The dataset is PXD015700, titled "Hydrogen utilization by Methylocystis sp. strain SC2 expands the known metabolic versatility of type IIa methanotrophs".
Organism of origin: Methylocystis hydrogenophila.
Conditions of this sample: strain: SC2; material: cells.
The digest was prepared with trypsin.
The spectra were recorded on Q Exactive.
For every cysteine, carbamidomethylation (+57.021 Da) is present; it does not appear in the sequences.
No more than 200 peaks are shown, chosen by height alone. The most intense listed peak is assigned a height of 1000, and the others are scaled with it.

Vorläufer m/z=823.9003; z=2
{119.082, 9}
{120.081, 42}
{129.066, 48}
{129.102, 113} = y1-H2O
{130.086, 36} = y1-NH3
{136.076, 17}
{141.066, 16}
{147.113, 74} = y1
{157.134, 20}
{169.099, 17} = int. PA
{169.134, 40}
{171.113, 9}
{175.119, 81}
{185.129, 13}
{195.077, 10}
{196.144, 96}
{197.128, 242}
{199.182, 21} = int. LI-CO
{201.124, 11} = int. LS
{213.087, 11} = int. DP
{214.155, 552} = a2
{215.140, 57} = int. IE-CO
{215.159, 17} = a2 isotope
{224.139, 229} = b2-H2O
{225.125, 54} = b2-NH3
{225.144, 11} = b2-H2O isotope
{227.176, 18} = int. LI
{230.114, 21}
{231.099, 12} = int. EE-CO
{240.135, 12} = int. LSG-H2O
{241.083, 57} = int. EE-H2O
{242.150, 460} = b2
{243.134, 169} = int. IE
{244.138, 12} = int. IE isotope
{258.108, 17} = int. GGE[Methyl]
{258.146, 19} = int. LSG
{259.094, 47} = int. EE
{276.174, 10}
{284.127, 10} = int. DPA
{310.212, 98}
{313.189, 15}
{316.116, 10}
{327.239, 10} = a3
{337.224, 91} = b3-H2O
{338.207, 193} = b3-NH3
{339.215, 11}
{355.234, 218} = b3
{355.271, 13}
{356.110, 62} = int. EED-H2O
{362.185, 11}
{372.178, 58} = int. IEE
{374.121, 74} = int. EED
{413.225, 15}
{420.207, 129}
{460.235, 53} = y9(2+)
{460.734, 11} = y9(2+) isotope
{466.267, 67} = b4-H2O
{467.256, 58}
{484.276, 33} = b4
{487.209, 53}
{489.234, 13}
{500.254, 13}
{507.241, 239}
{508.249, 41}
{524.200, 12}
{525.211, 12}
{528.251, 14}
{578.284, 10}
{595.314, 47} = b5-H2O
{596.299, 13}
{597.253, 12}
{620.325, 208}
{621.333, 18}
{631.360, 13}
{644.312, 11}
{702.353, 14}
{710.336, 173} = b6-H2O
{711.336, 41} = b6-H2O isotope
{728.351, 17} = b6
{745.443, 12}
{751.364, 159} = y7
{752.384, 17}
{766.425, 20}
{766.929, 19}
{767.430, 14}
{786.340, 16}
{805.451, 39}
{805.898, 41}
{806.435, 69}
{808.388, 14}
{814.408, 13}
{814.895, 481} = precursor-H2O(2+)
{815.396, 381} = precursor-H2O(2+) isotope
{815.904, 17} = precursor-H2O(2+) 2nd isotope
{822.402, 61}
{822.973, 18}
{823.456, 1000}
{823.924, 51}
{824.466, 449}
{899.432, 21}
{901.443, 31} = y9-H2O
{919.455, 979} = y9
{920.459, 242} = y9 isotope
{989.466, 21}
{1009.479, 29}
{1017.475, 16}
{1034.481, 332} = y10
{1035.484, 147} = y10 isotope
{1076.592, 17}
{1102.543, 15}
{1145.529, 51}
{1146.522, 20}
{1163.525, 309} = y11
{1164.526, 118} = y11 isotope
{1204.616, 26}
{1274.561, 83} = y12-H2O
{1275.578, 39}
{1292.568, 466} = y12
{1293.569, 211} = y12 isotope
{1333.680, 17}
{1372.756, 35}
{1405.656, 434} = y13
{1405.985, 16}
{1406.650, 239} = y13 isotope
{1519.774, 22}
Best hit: QLIEEDPAM[Oxidation]LSGGE[Methyl]K (prob. 50%)
Observed mass: 1645.786 Da